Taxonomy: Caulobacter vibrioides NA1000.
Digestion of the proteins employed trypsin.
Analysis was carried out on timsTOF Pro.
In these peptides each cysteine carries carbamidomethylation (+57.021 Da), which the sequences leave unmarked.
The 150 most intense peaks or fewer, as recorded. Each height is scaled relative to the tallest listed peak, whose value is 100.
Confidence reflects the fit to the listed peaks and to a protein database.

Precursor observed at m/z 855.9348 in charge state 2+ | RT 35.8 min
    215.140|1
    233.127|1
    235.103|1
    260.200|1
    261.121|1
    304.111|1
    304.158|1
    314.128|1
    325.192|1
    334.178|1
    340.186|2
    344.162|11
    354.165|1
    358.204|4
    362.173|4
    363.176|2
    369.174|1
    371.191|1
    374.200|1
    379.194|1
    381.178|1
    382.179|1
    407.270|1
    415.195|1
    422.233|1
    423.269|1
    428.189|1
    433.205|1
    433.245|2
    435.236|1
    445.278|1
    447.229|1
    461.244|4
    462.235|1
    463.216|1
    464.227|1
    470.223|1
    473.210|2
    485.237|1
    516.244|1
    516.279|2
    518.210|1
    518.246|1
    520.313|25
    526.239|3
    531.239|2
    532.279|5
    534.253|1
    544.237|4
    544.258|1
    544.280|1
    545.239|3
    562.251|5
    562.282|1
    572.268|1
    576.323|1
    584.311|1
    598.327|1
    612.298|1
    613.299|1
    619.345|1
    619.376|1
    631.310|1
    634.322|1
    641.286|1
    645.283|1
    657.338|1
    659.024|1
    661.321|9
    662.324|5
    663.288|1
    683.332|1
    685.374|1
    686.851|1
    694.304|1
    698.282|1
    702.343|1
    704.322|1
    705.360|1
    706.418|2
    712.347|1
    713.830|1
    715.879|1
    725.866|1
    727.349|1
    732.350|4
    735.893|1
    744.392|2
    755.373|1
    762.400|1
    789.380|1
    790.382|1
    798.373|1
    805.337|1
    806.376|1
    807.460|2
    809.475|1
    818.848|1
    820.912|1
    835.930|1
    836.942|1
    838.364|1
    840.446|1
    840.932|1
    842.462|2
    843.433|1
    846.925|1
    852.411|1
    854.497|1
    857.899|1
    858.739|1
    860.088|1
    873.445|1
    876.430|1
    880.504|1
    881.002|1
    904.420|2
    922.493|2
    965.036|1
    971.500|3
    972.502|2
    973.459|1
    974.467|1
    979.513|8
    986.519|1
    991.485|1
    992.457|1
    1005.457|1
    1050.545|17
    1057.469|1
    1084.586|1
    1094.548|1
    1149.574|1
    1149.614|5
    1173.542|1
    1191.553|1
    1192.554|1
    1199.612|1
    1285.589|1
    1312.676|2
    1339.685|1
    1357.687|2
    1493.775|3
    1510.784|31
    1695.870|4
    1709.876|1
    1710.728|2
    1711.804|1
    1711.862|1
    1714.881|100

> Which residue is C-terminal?
That is lysine (K).

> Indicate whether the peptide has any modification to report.
None.

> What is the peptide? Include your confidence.
AEPTYVAGDTSVPYLK [very strong, 99%]

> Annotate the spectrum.
y2 +LK at 260.20, y3 +Y at 423.27, y4 +P at 520.31, y5 +V at 619.38, y6 +S at 706.42, y7 +T at 807.46, y8 +D at 922.49, y9 +G at 979.51, y10 +A at 1050.55, y11 +V at 1149.61, y12 +Y at 1312.68, y14 +PT at 1510.78, b5 at 562.25, b6 +V at 661.32, b7 +A at 732.35, b8 +G at 789.38, b9 +D at 904.42, b10 +T at 1005.46, b12 +SV at 1191.55, y14-NH3 at 1493.78, b4-H2O at 381.18, b5-H2O at 544.24, b12-H2O at 1173.54, a5 at 534.25, precursor-H2O++ at 846.93, int. YVA at 334.18, int. PTY-H2O at 344.16, int. PTY at 362.17, int. PTYVA at 532.28, int. PTY 13C at 363.18, b5-H2O 13C at 545.24, b6 13C at 662.32, b8 13C at 790.38